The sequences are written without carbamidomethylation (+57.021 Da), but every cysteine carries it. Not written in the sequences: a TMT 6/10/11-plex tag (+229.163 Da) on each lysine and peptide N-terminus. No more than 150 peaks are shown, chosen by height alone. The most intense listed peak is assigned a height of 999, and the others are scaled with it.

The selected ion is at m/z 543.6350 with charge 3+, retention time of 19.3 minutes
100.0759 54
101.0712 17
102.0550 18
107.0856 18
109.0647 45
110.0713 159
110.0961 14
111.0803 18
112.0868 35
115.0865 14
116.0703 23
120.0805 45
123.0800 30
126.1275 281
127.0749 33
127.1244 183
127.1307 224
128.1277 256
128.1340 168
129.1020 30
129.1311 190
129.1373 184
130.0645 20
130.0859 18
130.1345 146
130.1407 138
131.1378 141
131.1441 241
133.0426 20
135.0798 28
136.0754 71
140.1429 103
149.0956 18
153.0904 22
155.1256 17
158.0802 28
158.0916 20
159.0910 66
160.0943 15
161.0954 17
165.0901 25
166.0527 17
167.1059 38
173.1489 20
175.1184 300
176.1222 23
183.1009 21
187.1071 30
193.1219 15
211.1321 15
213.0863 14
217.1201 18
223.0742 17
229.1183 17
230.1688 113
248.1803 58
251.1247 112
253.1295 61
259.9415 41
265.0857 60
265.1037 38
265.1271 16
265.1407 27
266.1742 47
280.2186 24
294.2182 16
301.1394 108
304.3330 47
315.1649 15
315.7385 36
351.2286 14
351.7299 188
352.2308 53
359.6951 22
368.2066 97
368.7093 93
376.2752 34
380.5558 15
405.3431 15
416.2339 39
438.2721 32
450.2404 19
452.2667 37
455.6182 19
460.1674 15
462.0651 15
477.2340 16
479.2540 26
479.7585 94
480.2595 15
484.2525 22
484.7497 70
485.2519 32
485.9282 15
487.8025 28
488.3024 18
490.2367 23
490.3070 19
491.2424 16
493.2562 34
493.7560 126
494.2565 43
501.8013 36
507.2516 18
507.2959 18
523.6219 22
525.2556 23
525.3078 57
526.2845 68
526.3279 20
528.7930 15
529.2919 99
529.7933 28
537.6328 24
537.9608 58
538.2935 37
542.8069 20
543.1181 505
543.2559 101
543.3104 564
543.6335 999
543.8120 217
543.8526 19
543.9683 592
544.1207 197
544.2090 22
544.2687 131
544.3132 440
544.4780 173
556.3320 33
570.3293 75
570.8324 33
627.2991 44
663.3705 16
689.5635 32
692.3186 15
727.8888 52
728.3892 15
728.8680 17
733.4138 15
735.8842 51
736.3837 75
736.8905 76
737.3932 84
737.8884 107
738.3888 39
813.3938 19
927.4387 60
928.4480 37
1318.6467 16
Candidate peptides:
1. KDNSVHWER, probability 99%
Formula: C66[13C]8H115N19[15N]2O20 | Mass error: -0.3 ppm | Intensity explained: 47% | Cleavages seen: 8 of 8 | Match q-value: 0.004 | Neutral mass: 1627.883 Da | Stretches of unproven order: none
Peak assignments: imm(E) at 102.06, imm(H) at 110.07, imm(R-NH3) at 112.09, reporter at 126.13, reporter at 127.12, reporter at 127.13, reporter at 128.13, reporter at 128.13, reporter at 129.13, reporter at 129.14, reporter at 130.13, reporter at 130.14, reporter at 131.14, reporter at 131.14, y1-NH3 at 158.09, imm(W) at 159.09, imm(W)+i at 160.09, y1 at 175.12, y1+i at 176.12, tag ion at 230.17, b1(2+) at 294.22, b2(2+) at 351.73, b2(2+)+i at 352.23, b4(2+) at 452.27, y3 at 490.24, b5(2+) at 501.80, prec-H2O(3+) at 537.63, prec-NH3(3+) at 537.96, prec-NH3(3+)+i at 538.29, prec(3+) at 543.63, prec(3+)+i at 543.97, b6(2+) at 570.33, b6(2+)+i at 570.83, y4 at 627.30, b7(2+) at 663.37, b8(2+) at 727.89, b8(2+)+i at 728.39, y6 at 813.39, y7 at 927.44, y7+i at 928.45

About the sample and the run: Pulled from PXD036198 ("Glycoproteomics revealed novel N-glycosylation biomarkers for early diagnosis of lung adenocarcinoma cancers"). Sample species: Homo sapiens. Sample conditions: material: blood plasma; extract: HILIC-enriched N-glycopeptides, deglycosylated with PNGase F; mixed groups: stage I lung adenocarcinoma and healthy controls. Digestion: trypsin. Instrument and fragmentation method: Q Exactive HF, HCD.